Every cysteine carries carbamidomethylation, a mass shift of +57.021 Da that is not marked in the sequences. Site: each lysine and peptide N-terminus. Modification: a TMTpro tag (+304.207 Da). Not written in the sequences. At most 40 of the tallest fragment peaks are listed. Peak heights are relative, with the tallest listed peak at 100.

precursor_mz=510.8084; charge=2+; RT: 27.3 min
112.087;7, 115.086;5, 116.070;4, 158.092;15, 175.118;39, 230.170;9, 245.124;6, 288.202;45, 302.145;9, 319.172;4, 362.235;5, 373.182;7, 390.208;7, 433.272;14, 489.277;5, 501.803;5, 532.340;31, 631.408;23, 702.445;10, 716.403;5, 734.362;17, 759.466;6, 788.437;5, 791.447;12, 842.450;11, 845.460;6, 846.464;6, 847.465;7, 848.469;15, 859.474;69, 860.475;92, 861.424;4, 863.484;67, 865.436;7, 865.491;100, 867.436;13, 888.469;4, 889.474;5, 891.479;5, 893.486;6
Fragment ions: 175.118 -> y1; 319.172 -> y3; 390.208 -> y4; 489.277 -> y5; 362.235 -> b1; 433.272 -> b2; 532.340 -> b3; 631.408 -> b4; 702.445 -> b5; 759.466 -> b6; 158.092 -> y1-NH3; 245.124 -> y2-NH3; 302.145 -> y3-NH3; 373.182 -> y4-NH3; 501.803 -> precursor-H2O 2+; 112.087 -> imm. R-NH3
Assignment: GAVVAGSR
P(correct): 99%
PTMs: only the fixed ones
Calculated monoisotopic mass: 1019.6048 Da
Error: -2.5 ppm
Explained intensity: 27%
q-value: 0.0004
Taxon: Homo sapiens
Neutral mass: 1019.602 Da

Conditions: The sample was obtained from Homo sapiens. The protease here was trypsin. Fragmentation was carried out by HCD, with Orbitrap Exploris 480 as the instrument.